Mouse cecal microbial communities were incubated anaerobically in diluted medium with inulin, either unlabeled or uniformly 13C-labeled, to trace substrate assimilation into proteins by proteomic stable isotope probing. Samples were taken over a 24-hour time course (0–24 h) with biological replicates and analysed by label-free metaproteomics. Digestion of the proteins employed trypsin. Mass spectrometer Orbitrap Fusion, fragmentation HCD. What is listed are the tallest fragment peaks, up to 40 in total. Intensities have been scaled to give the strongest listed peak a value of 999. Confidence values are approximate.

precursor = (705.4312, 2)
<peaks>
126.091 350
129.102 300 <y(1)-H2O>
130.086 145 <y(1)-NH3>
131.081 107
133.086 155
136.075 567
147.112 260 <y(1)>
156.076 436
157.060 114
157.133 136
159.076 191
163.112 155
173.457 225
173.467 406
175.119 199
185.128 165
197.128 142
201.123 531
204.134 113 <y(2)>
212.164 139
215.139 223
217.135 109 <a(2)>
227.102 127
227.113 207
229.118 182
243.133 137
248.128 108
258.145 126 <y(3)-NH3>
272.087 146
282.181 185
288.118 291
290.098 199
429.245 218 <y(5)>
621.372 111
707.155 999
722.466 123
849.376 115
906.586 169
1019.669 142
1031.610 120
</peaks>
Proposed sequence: MINLILLGLPGAGK
Posterior probability: 60%
Competing matches: anything else (prob. 40%)
Neutral mass: 1408.848 Da